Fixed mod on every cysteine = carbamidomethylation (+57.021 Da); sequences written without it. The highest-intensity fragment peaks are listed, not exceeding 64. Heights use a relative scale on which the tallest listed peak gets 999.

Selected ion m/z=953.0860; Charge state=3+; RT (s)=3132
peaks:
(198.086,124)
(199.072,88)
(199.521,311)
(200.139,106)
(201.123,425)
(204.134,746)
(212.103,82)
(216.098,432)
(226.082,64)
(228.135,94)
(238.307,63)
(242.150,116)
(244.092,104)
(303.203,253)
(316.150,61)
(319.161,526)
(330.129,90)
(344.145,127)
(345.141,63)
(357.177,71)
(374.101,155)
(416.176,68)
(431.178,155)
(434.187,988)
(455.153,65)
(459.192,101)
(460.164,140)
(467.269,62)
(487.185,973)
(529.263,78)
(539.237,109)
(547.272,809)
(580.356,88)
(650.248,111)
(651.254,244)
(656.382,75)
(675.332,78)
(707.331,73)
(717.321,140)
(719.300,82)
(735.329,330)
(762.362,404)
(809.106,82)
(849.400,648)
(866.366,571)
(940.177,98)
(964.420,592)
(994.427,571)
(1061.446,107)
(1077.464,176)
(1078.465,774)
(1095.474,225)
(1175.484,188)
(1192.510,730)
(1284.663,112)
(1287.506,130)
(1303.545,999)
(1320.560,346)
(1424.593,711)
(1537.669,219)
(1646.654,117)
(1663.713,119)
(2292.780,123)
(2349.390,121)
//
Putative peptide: TNEDKFMQTVDDIQNNDSSQIDDGK
Estimated confidence: 99%
Molecular formula: C115H181N33O50S | Cleavages seen: 20 of 24 | Source protein: TMF_TATA_bd domain-containing protein (A0A3Q0KU06) | Organism: Schistosoma mansoni | Neutral mass: 2856.236 Da
Peak annotations:
b2-H2O	198.086
b2-NH3	199.072
internal TV	201.123
y2	204.134
b2	216.098
internal NE-H2O	226.082
internal IQ	242.150
internal NE	244.092
internal TVD	316.150
y3	319.161
internal VDD	330.129
internal DDI	344.145
b3	345.141
internal DIQ	357.177
y4-H2O	416.176
internal TVDD	431.178
y4	434.187
b4	460.164
y5-H2O	529.263
b9-H2O(2+)	539.237
y5	547.272
y6	675.332
a6	707.331
y13(2+)	717.321
b6	735.329
y7	762.362
y8	849.400
b7	866.366
y9	964.420
b8	994.427
y10-NH3	1061.446
b9-H2O	1077.464
y10	1078.465
b9	1095.474
y11-NH3	1175.484
y11	1192.510
y12-NH3	1303.545
y12	1320.560
b12	1424.593
b13	1537.669
y15-NH3	1646.654
y15	1663.713

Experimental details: Sample species: Schistosoma mansoni. Recorded for this sample: material: esophageal fragment; time: adult, 45 days after mouse infection. Digestion was done with trypsin.